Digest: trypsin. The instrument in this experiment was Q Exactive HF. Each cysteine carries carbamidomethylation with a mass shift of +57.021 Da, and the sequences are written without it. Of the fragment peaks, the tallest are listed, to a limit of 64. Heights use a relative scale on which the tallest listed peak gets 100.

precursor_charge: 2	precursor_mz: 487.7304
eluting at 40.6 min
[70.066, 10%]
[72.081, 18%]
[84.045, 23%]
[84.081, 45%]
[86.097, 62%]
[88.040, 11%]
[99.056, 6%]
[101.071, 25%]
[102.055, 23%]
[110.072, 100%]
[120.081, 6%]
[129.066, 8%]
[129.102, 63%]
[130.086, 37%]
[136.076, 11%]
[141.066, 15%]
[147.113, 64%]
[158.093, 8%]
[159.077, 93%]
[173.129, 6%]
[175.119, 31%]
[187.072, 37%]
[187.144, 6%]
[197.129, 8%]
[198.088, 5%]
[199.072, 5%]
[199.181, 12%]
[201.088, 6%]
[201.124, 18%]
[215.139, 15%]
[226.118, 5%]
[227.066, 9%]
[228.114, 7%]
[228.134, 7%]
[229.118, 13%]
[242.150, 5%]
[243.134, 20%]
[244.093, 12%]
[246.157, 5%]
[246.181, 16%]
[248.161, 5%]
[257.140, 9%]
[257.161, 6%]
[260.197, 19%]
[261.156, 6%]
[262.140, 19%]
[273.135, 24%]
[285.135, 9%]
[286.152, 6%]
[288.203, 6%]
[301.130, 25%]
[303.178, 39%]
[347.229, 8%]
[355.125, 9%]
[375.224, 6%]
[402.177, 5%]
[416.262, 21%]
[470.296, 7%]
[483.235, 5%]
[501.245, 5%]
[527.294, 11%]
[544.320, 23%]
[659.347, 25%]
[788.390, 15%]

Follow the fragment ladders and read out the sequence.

Since the precursor at m/z 487.7304 has charge 2+, its neutral mass is 973.446 Da.

y ions in order from the C-terminus, measured from water plus a proton (19.018):
y1 175.119: +156.101 = R
y2 246.157: +71.038 = A
y3 303.178: +57.021 = G
y4 416.262: +113.084 = L/I
y5 544.320: +128.058 = Q
y6 659.347: +115.027 = D
y7 788.390: +129.043 = E
Spacing between the final y ion and MH+: 186.06 = a gap, perhaps W, or A + D, or E + G

Result: <gap 186.06>EDQLGAR, incomplete where a mass is shown. I and L are not distinguished.

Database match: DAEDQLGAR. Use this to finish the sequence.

186.06 = DA (calculated 186.064)
Whole peptide: calculated 973.446 Da, measured 973.446.

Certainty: firm
Ions assigned: 84.045 [imm(E-H2O)], 86.097 [imm(L/I)], 88.040 [a(1)], 101.071 [imm(Q)], 102.055 [imm(E)], 158.093 [y(1)-NH3], 159.077 [a(2)], 175.119 [y(1)], 187.072 [b(2)], 242.150 [int LGA], 246.157 [y(2)], 286.152 [y(3)-NH3], 303.178 [y(3)], 416.262 [y(4)], 527.294 [y(5)-NH3], 544.320 [y(5)], 659.347 [y(6)], 788.390 [y(7)]